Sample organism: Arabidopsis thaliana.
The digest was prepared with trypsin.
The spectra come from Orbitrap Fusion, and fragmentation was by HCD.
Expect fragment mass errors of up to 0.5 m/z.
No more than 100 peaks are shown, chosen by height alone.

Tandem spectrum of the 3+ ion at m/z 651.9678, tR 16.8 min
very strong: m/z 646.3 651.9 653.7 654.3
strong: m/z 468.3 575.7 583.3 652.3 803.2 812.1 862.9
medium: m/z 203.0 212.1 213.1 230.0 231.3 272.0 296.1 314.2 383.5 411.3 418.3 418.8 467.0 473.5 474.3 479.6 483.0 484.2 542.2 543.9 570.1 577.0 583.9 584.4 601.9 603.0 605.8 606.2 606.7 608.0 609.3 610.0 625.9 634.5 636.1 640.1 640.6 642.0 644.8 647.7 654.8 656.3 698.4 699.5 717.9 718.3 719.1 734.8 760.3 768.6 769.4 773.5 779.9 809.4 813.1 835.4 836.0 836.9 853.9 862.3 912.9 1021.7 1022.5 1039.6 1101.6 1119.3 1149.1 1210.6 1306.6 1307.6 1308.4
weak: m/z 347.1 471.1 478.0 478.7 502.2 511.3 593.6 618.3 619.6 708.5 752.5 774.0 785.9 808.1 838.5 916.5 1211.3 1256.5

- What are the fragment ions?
  prec-H2O+++ = 646.3, y15++ = 812.1, y16+++ = 575.7, y4 = 468.3, y16++ = 862.9, y5 = 583.3, y7++ = 418.3, y12 = 1306.6, y6 = 698.4, y14++ = 768.6, y17+++ = 609.3, y7 = 835.4, b2-H2O = 213.1, y12-H2O++ = 644.8, y13++ = 717.9, b11-H2O = 1101.6, y3 = 411.3, b3-H2O = 314.2, y17++ = 912.9, y12 isotope = 1307.6, y9++ = 511.3

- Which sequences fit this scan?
  ETTSTKPSTGEHDDGHVR, 99%

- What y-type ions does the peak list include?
  y3, y4, y5, y6, y7, y9, y12, y13, y14, y15, y16 and y17.

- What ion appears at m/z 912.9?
  m/z 912.9 represents y17++, namely the last 17 residues (TTSTKPSTGEHDDGHVR), charge 2+.

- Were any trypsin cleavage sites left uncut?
  Count: 0.